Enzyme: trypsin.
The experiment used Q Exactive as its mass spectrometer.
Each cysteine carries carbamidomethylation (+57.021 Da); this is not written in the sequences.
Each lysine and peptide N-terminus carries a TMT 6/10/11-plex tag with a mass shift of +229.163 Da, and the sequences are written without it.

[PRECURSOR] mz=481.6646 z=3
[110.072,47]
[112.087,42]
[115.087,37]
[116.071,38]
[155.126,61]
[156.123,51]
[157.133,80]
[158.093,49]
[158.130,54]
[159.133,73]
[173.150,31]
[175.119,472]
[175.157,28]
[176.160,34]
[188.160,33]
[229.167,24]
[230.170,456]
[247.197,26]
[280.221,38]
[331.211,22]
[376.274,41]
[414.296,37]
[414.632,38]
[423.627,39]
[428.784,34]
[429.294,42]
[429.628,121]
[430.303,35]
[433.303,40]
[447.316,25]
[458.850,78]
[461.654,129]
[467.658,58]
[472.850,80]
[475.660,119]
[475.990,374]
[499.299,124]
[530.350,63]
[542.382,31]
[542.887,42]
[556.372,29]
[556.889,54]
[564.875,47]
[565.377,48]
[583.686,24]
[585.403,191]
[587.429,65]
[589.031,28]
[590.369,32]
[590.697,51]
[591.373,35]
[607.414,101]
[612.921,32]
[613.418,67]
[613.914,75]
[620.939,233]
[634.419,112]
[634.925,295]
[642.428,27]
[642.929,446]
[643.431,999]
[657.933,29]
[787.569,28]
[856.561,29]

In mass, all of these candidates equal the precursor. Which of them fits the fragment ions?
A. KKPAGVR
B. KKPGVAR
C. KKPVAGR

A: KKPAGVR.

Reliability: high, 95%
Fragment ions: 112.087 -> immonium R-NH3, 158.093 -> y1-NH3, 175.119 -> y1, 230.170 -> cleaved tag, 331.211 -> y3, 428.784 -> y6++, 472.850 -> b2++, 475.660 -> precursor-H2O+++, 475.990 -> precursor-NH3+++, 499.299 -> y5, 556.889 -> b4++, 585.403 -> b5++, 587.429 -> b1, 856.561 -> y6